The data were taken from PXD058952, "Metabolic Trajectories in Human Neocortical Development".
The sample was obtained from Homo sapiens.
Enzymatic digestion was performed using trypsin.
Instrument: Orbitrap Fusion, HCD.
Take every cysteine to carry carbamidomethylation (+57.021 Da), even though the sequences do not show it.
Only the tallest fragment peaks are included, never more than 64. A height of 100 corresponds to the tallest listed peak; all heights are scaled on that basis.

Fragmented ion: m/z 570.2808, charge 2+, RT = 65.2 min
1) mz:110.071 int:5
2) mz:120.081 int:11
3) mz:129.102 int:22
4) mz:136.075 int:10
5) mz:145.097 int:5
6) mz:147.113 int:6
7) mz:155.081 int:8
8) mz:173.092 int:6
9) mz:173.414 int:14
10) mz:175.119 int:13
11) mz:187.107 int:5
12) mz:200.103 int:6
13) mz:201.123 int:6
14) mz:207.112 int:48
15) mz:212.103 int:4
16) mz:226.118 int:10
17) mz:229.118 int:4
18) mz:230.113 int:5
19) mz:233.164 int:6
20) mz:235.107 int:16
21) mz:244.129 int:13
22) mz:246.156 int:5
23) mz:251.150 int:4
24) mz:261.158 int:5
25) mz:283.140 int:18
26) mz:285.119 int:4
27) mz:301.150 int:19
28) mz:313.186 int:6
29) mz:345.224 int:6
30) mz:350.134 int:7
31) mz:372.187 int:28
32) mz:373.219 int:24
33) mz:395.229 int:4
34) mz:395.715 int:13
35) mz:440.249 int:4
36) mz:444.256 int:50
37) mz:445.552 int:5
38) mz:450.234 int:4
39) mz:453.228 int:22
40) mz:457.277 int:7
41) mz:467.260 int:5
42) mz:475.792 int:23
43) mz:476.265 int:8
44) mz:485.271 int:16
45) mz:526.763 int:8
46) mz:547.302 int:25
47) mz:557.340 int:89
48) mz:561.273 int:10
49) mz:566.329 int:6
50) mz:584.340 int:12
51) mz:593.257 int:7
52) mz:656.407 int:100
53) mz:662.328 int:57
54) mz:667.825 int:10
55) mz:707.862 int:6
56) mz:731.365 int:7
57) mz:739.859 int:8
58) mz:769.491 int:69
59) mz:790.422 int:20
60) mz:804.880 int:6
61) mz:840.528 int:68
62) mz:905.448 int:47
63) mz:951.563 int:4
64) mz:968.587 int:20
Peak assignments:
120.08: imm(F)
175.12: y1
207.11: a2
235.11: b2
246.16: y2
345.22: y3
350.13: b3
395.72: y7++
453.23: y8++
476.27: y4
526.76: y9++
547.30: y5
561.27: parent-H2O++
593.26: b5
662.33: y6
790.42: y7
905.45: y8
Best hit: SFDKDAMVAR (99%)
Mods: none; Elemental formula: C48H78N14O16S; Cleavages seen: 9 of 9; Protein match: Transaldolase (TALDO1, P37837); Precursor neutral mass: 1138.547 Da; Termini: one end was not made by the enzyme; Stretches of unproven order: none